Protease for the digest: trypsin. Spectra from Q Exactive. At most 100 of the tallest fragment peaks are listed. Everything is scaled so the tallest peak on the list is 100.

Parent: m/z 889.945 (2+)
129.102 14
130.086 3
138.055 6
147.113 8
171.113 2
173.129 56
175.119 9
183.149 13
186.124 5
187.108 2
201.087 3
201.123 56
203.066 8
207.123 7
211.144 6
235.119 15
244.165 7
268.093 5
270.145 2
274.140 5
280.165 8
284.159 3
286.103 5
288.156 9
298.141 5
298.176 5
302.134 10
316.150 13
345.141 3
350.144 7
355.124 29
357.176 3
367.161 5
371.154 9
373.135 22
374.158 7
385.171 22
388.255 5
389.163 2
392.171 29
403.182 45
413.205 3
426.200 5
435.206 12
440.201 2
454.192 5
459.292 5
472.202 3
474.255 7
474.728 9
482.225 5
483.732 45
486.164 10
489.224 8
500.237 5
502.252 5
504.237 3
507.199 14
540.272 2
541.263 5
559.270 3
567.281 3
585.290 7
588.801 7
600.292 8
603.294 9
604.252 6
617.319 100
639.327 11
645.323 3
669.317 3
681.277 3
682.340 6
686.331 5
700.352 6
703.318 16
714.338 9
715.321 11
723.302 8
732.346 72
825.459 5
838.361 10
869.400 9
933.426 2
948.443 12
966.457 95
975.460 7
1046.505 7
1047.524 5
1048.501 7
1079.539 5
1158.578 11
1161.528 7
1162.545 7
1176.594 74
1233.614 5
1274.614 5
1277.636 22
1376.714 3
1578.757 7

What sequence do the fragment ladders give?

With a charge of 2+, the precursor at m/z 889.945 amounts to 1777.875 Da as a neutral molecule.

Start at 19.018 (water plus a proton) and follow the y series from the C-terminus:
y1 147.113: +128.095 = K
y2 244.165: +97.052 = P
y? 617.319: +373.154 = an open gap
y? 732.346: +115.027 = a gap consistent with D
y? 869.400: +137.054 = H
y? 966.457: +97.057 = P
y? 1079.539: +113.082 = L/I
y? 1176.594: +97.055 = P
y? 1277.636: +101.042 = T
y? 1376.714: +99.078 = V
y? 1578.757: +202.043 = possibly D + S
The whole peptide (MH+) lies 200.13 above the last y ion, matching possibly L/I + S, or T + V

From the N-terminus, the b series, with one proton (1.007) as its origin:
b2 201.123: +200.116 = possibly L/I + S, or T + V
b3 288.156: +87.033 = S
b4 403.182: +115.026 = D
b5 502.252: +99.070 = V
b6 603.294: +101.042 = T
b7 700.352: +97.058 = P

These singly charged ions give only part of the sequence: <gap 200.116>SDVTPLPH<gap 115.027><gap 373.154>PK. I and L are not distinguished.

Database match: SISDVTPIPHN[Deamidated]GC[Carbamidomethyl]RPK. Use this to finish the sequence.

- SI: calculated 200.116, observed 200.116
- N[Deamidated]: calculated 115.027, observed 115.027
- GC[Carbamidomethyl]R: calculated 373.153, observed 373.154
The peptide's calculated mass is 1777.878 Da.

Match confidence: 0.99
What each peak is: y1-H2O at 129.102 | y1-NH3 at 130.086 | y1 at 147.113 | a2 at 173.129 | PI-CO internal at 183.149 | b2 at 201.123 | SD internal at 203.066 | PH-CO internal at 207.123 | PI internal at 211.144 | PH internal at 235.119 | y2 at 244.165 | b3-H2O at 270.145 | VTP-H2O internal at 280.165 | b3 at 288.156 | ISD-H2O internal at 298.141 | VTP internal at 298.176 | SDV internal at 302.134 | ISD internal at 316.150 | PHN[Deamidated] internal at 350.144 | GC[Carbamidomethyl]R internal at 374.158 | b4-H2O at 385.171 | b4 at 403.182 | DVTP internal at 413.205 | a5 at 474.255 | y8(2+) at 483.732 | b5 at 502.252 | y9(2+) at 540.272 | b6-H2O at 585.290 | y10(2+) at 588.801 | y5-NH3 at 600.292 | b6 at 603.294 | y5 at 617.319 | y11(2+) at 639.327 | b7-H2O at 682.340 | b7 at 700.352 | y6-NH3 at 715.321 | PHN[Deamidated]GC[Carbamidomethyl]R internal at 723.302 | y6 at 732.346 | y7 at 869.400 | y8 at 966.457 | y9 at 1079.539 | y10 at 1176.594 | y11 at 1277.636 | y12 at 1376.714 | y14 at 1578.757